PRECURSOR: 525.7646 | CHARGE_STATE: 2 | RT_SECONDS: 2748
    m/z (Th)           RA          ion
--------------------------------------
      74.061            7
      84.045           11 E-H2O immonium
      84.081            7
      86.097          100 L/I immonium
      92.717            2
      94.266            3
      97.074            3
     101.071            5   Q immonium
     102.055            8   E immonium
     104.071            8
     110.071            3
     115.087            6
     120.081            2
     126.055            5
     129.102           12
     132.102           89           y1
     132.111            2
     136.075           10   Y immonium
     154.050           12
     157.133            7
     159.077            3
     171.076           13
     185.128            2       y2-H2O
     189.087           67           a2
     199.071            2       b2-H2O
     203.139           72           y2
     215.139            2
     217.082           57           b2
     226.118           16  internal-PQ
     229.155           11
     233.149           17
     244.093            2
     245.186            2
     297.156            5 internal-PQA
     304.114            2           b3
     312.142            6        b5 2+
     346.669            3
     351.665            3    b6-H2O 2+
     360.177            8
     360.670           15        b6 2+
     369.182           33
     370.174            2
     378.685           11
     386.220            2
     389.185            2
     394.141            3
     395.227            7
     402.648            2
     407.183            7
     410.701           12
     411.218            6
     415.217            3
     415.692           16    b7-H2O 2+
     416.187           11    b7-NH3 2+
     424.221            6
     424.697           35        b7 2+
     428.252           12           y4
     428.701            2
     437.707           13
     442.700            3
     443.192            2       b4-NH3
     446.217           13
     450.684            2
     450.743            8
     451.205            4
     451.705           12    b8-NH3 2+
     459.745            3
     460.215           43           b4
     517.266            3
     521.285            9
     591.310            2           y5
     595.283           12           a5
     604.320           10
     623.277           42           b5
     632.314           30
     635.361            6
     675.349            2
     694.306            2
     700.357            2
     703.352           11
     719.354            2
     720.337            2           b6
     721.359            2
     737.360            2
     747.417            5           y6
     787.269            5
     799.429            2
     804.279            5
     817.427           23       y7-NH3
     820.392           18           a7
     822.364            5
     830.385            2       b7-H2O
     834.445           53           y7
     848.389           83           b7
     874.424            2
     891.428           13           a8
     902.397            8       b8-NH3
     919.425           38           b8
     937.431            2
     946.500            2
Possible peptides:
#1 SESRYPQAL	0.99
Modified residues: none
Calculated mass: 1049.5142 Da
Bond coverage: 7 of 8
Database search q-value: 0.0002
Protein match: MIT domain-containing protein 1 (MITD1, Q8WV92)
Observed mass: 1049.515 Da

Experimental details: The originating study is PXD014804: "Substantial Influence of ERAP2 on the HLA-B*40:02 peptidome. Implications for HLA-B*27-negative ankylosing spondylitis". Sample species: Homo sapiens. Recorded for this sample: strain: HMy2.C1R transfected with HLA-B*40:02; material: B lymphoblastoid cells; extract: HLA class I-bound peptides (W6/32 immunoaffinity, acid elution). Undigested sample; no protease applied. Instrument = Q Exactive; fragmentation = HCD.